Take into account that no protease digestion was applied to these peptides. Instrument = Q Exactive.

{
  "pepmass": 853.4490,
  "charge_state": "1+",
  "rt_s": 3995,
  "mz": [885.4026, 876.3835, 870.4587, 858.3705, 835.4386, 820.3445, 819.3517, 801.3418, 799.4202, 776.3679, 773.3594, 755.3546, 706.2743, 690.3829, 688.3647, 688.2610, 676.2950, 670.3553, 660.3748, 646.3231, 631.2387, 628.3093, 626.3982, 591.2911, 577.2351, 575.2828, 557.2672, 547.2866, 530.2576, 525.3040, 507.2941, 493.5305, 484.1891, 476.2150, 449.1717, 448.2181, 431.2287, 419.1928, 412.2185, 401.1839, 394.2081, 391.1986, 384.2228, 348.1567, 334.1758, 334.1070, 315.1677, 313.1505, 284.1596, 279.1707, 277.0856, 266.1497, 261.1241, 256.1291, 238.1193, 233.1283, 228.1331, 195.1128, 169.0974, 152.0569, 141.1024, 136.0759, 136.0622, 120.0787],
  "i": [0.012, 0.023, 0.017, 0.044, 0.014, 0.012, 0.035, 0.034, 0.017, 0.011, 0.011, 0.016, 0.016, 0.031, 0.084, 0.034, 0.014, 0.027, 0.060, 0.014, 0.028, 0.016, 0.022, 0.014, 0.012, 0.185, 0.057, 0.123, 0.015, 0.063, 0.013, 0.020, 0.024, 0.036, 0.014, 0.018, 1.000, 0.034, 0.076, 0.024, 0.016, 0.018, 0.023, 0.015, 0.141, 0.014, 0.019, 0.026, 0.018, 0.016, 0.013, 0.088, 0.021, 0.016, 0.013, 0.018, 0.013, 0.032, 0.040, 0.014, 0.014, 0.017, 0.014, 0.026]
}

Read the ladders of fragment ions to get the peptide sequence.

Neutral precursor mass: 852.442 Da, from m/z 853.4490 at charge 1+.

Here is the b series, read from the N-terminus and starting from a proton (1.007):
b2 261.1241: +260.1168 = maybe L/I + M(+15.99), or P + Y; order not shown
b3 348.1567: +87.0326 = S
b4 419.1928: +71.0361 = A
b5 476.2150: +57.0222 = G
b6 575.2828: +99.0678 = V
b7 688.3647: +113.0819 = L/I
How far from the last b ion to MH+ minus water? 147.07 = F

Reading, N- to C-terminus: {260.1168}SAGVLF (unresolved stretches are given as masses). L = Leu or Ile.

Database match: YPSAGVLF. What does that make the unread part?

Gap 260.1168 -> YP (260.116)
The whole peptide comes to 852.438 Da, against 852.442 measured.

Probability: 99%
Assigned peaks:
y2	279.17
y7	690.38
b2	261.12
b3	348.16
b4	419.19
b5	476.22
b6	575.28
b7	688.36
b4-H2O	401.18
b6-H2O	557.27
b7-H2O	670.36
a2	233.13
a4	391.20
a5	448.22
a6	547.29
a7	660.37
parent-H2O	835.44
int AGV	228.13
int PSA-H2O	238.12
int PSA	256.13
int PSAG	313.15
int SAGV	315.17
int PSAGV	412.22
int PSAGVL	525.30
imm. F	120.08
imm. Y	136.08